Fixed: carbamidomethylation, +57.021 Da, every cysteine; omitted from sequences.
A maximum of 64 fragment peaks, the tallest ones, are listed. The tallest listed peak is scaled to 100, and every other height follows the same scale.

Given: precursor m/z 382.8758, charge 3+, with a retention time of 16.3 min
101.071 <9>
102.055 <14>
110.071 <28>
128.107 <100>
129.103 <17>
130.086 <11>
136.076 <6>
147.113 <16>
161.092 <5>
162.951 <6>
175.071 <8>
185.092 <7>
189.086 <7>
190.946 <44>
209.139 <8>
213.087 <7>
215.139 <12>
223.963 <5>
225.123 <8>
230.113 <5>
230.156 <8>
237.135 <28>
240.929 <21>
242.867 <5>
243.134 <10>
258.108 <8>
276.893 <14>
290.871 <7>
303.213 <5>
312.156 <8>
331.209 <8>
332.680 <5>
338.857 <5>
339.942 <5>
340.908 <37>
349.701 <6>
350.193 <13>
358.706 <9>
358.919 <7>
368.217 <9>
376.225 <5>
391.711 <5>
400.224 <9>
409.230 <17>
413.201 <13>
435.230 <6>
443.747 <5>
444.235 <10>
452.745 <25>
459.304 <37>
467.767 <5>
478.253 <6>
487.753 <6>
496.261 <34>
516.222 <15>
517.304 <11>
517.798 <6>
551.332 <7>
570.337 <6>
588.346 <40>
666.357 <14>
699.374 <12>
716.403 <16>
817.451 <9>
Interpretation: [Acetyl]-LSSTQEGVRK (almost certain)
Monoisotopic mass: 1145.6041 Da
Mass error: +1.3 ppm
Cleavages seen: 8 of 9
Protein: Proteasome adapter and scaffold protein ECM29 (ECPAS, Q5VYK3)
Residues: 47-56
Species: Homo sapiens
Residues whose order the peaks leave open: G7-V8
Interpreted peaks: [(101.071, "immonium Q"), (102.055, "immonium E"), (128.107, "a1"), (129.103, "y1-H2O"), (130.086, "y1-NH3"), (147.113, "y1"), (161.092, "int ST-CO"), (175.071, "int SS"), (189.086, "int ST"), (215.139, "a2"), (225.123, "b2-H2O"), (230.113, "int TQ"), (230.156, "y4²⁺"), (243.134, "b2"), (258.108, "int QE"), (303.213, "y2"), (312.156, "b3-H2O"), (349.701, "y6-H2O²⁺"), (350.193, "y6-NH3²⁺"), (358.706, "y6²⁺"), (400.224, "y7-H2O²⁺"), (409.230, "y7²⁺"), (413.201, "b4-H2O"), (444.235, "y8-NH3²⁺"), (452.745, "y8²⁺"), (459.304, "y4"), (487.753, "y9-NH3²⁺"), (496.261, "y9²⁺"), (570.337, "y5-H2O"), (588.346, "y5"), (699.374, "y6-NH3"), (716.403, "y6"), (817.451, "y7")]

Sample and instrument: Biological source: Homo sapiens. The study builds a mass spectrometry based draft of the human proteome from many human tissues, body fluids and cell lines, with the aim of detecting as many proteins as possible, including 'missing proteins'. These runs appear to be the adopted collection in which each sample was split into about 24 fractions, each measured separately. The digesting enzyme was trypsin. The experiment used HCD for fragmentation.